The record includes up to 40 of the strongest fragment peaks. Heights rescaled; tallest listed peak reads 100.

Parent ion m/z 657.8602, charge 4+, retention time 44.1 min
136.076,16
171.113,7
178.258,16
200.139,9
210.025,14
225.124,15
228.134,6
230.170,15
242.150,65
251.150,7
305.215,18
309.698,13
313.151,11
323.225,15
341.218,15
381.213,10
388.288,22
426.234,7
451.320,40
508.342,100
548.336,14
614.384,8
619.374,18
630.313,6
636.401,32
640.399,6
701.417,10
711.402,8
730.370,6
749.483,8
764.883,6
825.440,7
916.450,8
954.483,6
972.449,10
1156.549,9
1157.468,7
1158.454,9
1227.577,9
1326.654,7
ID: LQVASDENYK[TMTpro]DPTNLQGK[TMTpro] [0.90]
Modifications: a TMTpro tag on K10 and a TMTpro tag on K18; Formula: C102[13C]14H188N26[15N]4O38; Bonds covered: 6 of 17; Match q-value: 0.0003; Protein: Spectrin alpha chain, non-erythrocytic 1 (Sptan1, P16546); Protein positions: 64-81; Neutral mass: 2627.412 Da
Marked peaks: {"136.076": "imm(Y)", "171.113": "internal-VA", "200.139": "internal-QV-CO", "225.124": "b2-NH3", "228.134": "internal-QV", "242.150": "b2", "305.215": "tag ion", "313.151": "internal-PTN", "341.218": "b3", "426.234": "internal-PTNL", "451.320": "y1", "508.342": "y2", "548.336": "internal-K[TMTpro]D", "619.374": "y3-NH3", "636.401": "y3", "711.402": "internal-YK[TMTpro]D", "749.483": "y4", "825.440": "internal-NYK[TMTpro]D"}

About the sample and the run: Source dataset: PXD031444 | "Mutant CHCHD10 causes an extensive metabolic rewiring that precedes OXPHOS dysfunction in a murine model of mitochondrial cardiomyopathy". The origin of the sample is Mus musculus. Sample conditions: material: heart. Peptides were generated by digestion with trypsin. Instrument: Orbitrap Fusion Lumos, HCD.